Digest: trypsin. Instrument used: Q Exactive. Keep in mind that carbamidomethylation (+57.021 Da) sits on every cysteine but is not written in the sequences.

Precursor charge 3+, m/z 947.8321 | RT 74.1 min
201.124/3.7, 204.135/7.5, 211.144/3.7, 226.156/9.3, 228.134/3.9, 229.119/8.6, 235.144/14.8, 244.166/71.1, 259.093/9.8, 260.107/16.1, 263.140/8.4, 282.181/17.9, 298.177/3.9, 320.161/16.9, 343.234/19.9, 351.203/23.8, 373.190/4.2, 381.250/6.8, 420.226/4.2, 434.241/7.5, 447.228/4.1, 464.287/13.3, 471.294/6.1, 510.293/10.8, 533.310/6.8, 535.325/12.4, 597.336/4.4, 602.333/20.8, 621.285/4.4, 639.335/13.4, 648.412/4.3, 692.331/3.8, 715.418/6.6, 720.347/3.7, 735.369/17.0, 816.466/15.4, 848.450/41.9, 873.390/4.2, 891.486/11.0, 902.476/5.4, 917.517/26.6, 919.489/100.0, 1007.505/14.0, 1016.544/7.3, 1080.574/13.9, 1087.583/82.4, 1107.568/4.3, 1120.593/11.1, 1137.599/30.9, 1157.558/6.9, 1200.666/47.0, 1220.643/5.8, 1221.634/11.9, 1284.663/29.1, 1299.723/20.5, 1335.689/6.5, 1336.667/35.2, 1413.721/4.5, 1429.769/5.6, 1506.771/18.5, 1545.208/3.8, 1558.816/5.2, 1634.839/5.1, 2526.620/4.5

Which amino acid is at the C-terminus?
K = lysine.

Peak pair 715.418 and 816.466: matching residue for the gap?
The separation is 101.048, consistent with threonine (T) at residue mass 101.048.

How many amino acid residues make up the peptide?
It contains 25 residues.

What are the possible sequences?
KVYTENIAPALVEEFGYTTIMQVPK
Certainty: 0.99

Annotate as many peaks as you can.
919.49 = b8, 1087.58 = b10, 244.17 = y2, 1200.67 = b11, 848.45 = b7, 1137.60 = y10, 1284.66 = y11, 917.52 = y8, 602.33 = y5, 1299.72 = b12, 343.23 = y3, 282.18 = IAP internal, 735.37 = b6, 260.11 = MQ internal, 816.47 = y7, 235.14 = VY-CO internal, 1080.57 = y9, 639.34 = PALVEE internal, 1120.59 = b20 2+, 510.29 = PALVE internal, 259.09 = EE internal, 226.16 = y2-H2O, 229.12 = VE internal, 263.14 = VY internal, 1016.54 = b9, 381.25 = PALV internal, 715.42 = y6, 471.29 = y4, 1413.72 = y12, 373.19 = IMQ internal, 447.23 = TTIM internal, 228.13 = NI internal, 211.14 = b2-NH3, 201.12 = VE-CO internal

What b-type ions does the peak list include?
b6, b7, b8, b9, b10, b11, b12 and b20.